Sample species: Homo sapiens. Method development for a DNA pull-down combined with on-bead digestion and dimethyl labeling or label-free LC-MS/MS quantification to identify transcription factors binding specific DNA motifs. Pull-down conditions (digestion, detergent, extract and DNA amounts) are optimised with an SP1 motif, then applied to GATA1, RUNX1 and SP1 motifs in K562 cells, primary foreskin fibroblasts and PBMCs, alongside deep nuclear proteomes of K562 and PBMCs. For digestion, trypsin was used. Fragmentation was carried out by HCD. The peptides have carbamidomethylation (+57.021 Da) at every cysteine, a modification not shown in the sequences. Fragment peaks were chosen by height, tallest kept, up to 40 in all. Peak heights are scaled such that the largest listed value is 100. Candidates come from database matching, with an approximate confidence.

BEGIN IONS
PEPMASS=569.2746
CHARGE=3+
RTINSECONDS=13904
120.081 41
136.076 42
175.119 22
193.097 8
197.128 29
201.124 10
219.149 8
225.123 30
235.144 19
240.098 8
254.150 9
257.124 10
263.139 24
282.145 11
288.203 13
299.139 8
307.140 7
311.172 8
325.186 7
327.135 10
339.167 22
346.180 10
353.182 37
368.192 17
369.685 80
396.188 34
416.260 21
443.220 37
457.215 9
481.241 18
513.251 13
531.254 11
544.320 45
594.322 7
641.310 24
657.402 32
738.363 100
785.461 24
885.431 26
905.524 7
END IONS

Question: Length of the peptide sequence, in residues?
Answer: Its length is 16 residues.

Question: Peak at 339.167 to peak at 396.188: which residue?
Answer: The gap equals 57.021 and corresponds to glycine (G), which has a residue mass of 57.021.

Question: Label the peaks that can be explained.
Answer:
ion	m/z
y1 +R	175.119
y4 +SHN	513.251
y6 +GA	641.310
y7 +P	738.363
y7^2	369.685
y8 +F	885.431
y8^2	443.220
b2 +(pyro)-QL	225.123
b3 +G	282.145
b4 +G	339.167
b5 +G	396.188
a2	197.128
a3	254.150
a4	311.172
a5	368.192
internal YV-CO	235.144
internal YV	263.139
internal YY-CO	299.139
internal YY	327.135
imm F	120.081
imm Y	136.076

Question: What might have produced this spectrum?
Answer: (pyro)-QLGGGYYVFPGASHNR
Reliability: secure
Lower-ranked matches: none in contention

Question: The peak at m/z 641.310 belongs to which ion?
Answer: m/z 641.310 is y6: the last 6 residues (GASHNR), charge 1+.